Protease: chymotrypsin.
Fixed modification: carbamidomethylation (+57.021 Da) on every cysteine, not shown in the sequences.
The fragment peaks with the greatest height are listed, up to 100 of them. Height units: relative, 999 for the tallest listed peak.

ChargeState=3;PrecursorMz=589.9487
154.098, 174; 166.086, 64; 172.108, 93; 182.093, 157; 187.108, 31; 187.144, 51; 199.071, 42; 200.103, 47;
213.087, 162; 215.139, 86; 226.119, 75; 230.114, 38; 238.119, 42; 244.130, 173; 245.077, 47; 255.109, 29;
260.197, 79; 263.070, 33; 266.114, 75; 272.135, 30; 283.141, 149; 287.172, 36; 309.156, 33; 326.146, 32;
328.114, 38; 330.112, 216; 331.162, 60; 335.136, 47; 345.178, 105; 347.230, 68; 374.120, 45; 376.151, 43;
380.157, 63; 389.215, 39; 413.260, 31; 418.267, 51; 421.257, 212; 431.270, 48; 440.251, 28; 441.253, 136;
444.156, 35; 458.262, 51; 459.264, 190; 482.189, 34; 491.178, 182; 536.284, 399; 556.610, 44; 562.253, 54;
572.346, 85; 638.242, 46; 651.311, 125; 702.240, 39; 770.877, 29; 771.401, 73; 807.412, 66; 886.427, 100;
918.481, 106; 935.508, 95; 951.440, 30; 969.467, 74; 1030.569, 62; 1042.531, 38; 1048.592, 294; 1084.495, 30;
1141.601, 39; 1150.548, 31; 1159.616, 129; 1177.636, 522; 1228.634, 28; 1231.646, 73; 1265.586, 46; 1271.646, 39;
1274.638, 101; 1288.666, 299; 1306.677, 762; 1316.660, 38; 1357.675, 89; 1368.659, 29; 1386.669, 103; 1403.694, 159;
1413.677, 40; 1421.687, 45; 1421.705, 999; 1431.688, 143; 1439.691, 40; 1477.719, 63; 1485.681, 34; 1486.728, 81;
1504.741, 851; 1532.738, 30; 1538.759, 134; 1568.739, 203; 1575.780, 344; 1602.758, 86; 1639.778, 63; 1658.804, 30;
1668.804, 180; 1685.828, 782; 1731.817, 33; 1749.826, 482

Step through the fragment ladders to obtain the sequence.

The precursor at m/z 589.9487 with charge 3+ has a neutral mass of 1766.824 Da.

For the y series, read from the C-terminus and start from water plus a proton (19.018):
y1 166.086: +147.068 = F
y3 421.257: +255.171 = a gap that fits R + V (order open)
y4 536.284: +115.027 = D
y5 651.311: +115.027 = D
y6 807.412: +156.101 = R
y7 935.508: +128.096 = K
y8 1048.592: +113.084 = L/I
y9 1177.636: +129.044 = E
y10 1306.677: +129.041 = E
y11 1421.705: +115.028 = D
y12 1568.739: +147.034 = M(+15.99)
y13 1639.778: +71.039 = A
Delta mass, final y ion to intact peptide (MH+): 128.05 = Q

The b series is read from the N-terminus and starts from a proton (1.007):
b2 200.103: +199.096 = a gap that fits A + Q (order open)
b 1602.758: +1402.655 = a gap that this step does not resolve
From the last b ion to the whole peptide (MH+ - H2O): 147.06 = F

The steps fix QAM(ox)DEELKRDD{255.171}F, where a mass stands for residues that they leave open. L stands for leucine or isoleucine, which have the same mass.

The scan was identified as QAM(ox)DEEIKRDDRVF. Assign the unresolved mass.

- RV: calculated 255.170, observed 255.171
Calculated mass 1766.826 Da; observed 1766.824 Da.

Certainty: firm
Assigned peaks: y1 at 166.09, y3 at 421.26, y4 at 536.28, y5 at 651.31, y6 at 807.41, y7 at 935.51, y8 at 1048.59, y9 at 1177.64, y10 at 1306.68, y11 at 1421.71, y12 at 1568.74, y13 at 1639.78, b2 at 200.10, b13 at 1602.76, y7-NH3 at 918.48, y9-H2O at 1159.62, y10-H2O at 1288.67, y11-H2O at 1403.69, y12-CH4SO at 1504.74, y13-CH4SO at 1575.78, b2-H2O at 182.09, b3-CH4SO at 283.14, b3-NH3 at 330.11, b4-H2O at 444.16, b6-H2O at 702.24, b12-CH4SO at 1439.69, b12-H2O at 1485.68, b13-CH4SO at 1538.76, a2 at 172.11, DE internal at 245.08, M(ox)D internal at 263.07, RD internal at 272.14, DEE internal at 374.12